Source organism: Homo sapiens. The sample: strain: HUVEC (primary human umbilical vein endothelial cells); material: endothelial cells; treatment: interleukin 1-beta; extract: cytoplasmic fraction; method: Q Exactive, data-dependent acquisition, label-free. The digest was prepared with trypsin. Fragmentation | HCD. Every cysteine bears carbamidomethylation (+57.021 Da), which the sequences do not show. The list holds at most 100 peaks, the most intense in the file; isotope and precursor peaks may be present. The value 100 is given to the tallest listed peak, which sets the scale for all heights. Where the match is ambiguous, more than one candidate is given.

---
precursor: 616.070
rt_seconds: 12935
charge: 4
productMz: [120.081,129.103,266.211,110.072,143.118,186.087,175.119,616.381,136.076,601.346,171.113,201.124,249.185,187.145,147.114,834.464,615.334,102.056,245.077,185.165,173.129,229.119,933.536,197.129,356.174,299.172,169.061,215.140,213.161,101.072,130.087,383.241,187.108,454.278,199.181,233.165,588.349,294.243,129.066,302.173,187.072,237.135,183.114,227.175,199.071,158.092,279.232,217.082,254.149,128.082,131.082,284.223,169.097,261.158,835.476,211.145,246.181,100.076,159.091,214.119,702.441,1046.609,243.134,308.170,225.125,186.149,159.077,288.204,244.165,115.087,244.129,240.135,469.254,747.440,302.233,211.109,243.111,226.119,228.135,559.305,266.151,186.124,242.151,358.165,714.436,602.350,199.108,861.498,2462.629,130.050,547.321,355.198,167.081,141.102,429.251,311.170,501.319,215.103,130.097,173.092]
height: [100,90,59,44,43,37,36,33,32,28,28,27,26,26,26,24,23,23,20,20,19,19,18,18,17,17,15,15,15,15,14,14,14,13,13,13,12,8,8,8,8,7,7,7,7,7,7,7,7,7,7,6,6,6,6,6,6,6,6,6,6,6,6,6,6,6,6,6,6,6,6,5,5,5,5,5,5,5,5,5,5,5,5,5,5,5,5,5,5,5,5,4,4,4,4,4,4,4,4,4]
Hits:
  VDM(+15.99)DKLLGGQIGLEDFIFAHVK | 0.90
Modified residues: oxidation on M3; Chemical formula: C112H177N27O33S; Explained intensity: 35%; Bonds covered: 8 of 21; Observed mass: 2460.251 Da; Order not shown by the fragments: V1-D2, M3-D15
Ions assigned: 101.07 (Imm-Q) | 102.06 (Imm-E) | 110.07 (Imm-H) | 120.08 (Imm-F) | 129.10 (y1-H2O) | 130.09 (y1-NH3) | 147.11 (y1) | 187.11 (a2) | 201.12 (y5+++) | 215.10 (b2) | 228.14 (int LGG) | 243.11 (int GGQ) | 246.18 (y2) | 299.17 (int GQI) | 356.17 (int FAH) | 383.24 (y3) | 454.28 (y4) | 469.25 (int IFAH) | 601.35 (y5) | 602.35 (y5 isotope) | 714.44 (y6) | 861.50 (y7)